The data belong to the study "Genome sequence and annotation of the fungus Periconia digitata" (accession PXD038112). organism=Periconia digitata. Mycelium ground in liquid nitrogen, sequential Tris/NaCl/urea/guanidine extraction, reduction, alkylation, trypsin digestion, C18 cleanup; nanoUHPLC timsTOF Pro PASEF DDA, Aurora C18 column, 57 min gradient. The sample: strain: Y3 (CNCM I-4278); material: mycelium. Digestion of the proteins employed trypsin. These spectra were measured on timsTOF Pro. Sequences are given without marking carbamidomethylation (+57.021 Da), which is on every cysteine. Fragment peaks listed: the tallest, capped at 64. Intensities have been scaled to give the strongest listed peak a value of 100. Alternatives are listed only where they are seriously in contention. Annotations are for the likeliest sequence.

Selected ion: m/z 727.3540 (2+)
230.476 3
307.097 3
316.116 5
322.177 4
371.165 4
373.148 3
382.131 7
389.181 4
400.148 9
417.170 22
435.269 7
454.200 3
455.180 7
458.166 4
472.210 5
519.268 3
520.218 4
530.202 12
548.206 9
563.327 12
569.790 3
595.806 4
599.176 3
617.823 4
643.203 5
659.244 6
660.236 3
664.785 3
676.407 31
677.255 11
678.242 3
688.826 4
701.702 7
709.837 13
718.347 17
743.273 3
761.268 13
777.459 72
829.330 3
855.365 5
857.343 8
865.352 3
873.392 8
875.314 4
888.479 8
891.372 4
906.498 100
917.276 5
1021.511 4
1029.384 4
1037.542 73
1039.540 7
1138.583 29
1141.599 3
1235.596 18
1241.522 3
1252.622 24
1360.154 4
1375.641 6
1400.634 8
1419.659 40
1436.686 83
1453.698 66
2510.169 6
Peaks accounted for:
400.15  b4-NH3
417.17  b4
435.27  y3
519.27  y8^2+
520.22  a5
530.20  b5-H2O
548.21  b5
563.33  y4
569.79  y9^2+
617.82  y10-H2O^2+
659.24  b6-H2O
660.24  b6-NH3
676.41  y5
677.26  b6
718.35  precursor-H2O^2+
761.27  b7-NH3
777.46  y6
888.48  y7-H2O
891.37  b8
906.50  y7
1037.54  y8
1138.58  y9
1235.60  y10-NH3
1252.62  y10
1453.70  precursor
Shortlist: {"SNNTMETLQLFR": "99%"}
PTMs: none; Elemental formula: C61H100N18O21S; Calculated mass: 1452.7031 Da; Error: -6.6 ppm; Explained intensity: 65%; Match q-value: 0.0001; Source protein: Cell division control protein 48 (PDIGIT_LOCUS14113, A0A9W4XYZ5); Species: Periconia digitata; Precursor neutral mass: 1452.693 Da; Specificity: one end was not made by the enzyme